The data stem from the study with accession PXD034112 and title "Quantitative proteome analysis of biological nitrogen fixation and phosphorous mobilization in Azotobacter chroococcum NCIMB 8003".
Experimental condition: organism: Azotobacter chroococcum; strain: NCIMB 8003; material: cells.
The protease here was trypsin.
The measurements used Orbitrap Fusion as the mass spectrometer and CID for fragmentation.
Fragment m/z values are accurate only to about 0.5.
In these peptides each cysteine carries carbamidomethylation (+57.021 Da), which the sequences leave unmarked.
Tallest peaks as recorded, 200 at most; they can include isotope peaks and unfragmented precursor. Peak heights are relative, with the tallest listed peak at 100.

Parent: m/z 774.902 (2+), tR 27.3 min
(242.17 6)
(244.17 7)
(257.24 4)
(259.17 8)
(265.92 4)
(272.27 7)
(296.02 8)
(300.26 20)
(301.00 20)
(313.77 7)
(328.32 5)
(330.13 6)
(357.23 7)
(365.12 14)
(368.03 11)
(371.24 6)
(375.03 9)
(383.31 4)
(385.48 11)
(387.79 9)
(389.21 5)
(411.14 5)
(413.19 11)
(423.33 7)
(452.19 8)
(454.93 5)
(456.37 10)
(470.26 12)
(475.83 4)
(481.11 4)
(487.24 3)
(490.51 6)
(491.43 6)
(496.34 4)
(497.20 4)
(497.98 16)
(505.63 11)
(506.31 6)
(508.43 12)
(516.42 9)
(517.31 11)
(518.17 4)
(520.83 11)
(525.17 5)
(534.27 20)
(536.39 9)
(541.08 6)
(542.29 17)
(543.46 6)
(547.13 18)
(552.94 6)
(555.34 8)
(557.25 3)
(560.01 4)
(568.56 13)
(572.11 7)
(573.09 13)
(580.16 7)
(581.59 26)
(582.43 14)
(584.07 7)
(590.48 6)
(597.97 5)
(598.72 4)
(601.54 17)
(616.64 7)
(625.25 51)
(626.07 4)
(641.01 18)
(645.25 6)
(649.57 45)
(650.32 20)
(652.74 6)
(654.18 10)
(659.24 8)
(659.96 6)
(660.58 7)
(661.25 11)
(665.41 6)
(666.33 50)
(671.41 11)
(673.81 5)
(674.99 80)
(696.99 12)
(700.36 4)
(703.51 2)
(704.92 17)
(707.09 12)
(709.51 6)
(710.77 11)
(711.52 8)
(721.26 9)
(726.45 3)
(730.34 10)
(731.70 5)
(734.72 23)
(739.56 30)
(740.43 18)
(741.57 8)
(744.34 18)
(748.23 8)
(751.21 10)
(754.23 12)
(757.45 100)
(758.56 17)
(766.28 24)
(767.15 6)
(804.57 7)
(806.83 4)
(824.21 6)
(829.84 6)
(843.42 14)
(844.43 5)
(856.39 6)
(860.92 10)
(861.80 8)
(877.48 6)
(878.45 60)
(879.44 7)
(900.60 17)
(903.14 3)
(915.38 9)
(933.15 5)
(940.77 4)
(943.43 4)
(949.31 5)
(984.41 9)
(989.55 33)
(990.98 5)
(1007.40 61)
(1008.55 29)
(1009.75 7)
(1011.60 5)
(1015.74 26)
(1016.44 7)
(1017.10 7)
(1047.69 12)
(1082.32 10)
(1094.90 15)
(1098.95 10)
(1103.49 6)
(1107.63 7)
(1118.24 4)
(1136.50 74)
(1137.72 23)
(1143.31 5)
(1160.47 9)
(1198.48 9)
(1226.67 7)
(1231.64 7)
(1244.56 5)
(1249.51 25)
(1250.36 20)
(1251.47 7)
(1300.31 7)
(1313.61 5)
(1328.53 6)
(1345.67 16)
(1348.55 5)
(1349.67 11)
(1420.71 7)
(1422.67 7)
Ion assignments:
y5 534.27
y6 649.57
y8 878.45
y9 1007.40
y10 1136.50
y11 1249.51
y11²⁺ 625.25
y12²⁺ 674.99
y13²⁺ 739.56
b3 300.26
b4 413.19
b5 542.29
b6 671.41
b8 900.60
b11 1244.56
b12 1345.67
y5-NH3 517.31
y11-H2O 1231.64
b11-H2O 1226.67
b12-NH3 1328.53
a3 272.27
y5-NH3 M+1 518.17
b5 M+1 543.46
y8 M+1 879.44
y9 M+1 1008.55
y11 M+1 1250.36
Candidates:
  AEVLEETKDQTTGK	0.99
Matched intensity: 33%; Termini: one end was not made by the enzyme; Residues the ladder does not order: T7-K8, Q10-T11, G13-K14